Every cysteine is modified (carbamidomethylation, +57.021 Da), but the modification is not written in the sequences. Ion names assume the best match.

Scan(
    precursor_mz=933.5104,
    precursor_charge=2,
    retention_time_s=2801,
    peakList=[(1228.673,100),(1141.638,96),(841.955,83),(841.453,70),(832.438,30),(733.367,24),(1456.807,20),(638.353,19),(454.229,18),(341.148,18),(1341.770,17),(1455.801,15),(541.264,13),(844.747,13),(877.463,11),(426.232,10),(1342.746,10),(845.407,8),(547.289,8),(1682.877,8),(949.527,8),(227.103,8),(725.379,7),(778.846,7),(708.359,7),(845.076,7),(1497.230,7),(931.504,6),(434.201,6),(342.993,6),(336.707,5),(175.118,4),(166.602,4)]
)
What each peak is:
175.12 y1 +R
434.20 y4 +GSD
547.29 y5 +L
733.37 y6 +W
832.44 y7 +V
931.50 y8 +V
1141.64 y10 +PL
1228.67 y11 +S
1341.77 y12 +I
1455.80 y13 +N
841.45 y15^2 +PE
638.35 b6
725.38 b7 +S
708.36 b7-NH3
227.10 int. PE
341.15 int. PEN
454.23 int. PENI
541.26 int. PENIS
841.96 y15^2 isotope
1456.81 y13 isotope
Sequence: LAPENISPLVVWLGSDR (prob. 99%)
PTMs: none; Calculated mass: 1865.0047 Da; Intensity explained: 85%; Bond coverage: 11 of 16; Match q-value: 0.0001; Protein's organism: Ferrimicrobium acidiphilum; Measured neutral mass: 1865.006 Da; Order not shown by the fragments: L1-A2, P3-E4, P8-L9, G14-D16

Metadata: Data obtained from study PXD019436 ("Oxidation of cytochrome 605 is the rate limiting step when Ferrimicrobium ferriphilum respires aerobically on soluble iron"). Sample organism: Ferrimicrobium acidiphilum DSM 19497. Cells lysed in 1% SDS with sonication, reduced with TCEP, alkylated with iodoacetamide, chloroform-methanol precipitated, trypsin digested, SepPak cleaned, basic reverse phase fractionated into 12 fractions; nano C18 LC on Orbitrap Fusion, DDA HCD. The sample: strain: DSM 19497; material: cells. Proteins were digested with trypsin. Data were collected with HCD fragmentation on Orbitrap Fusion.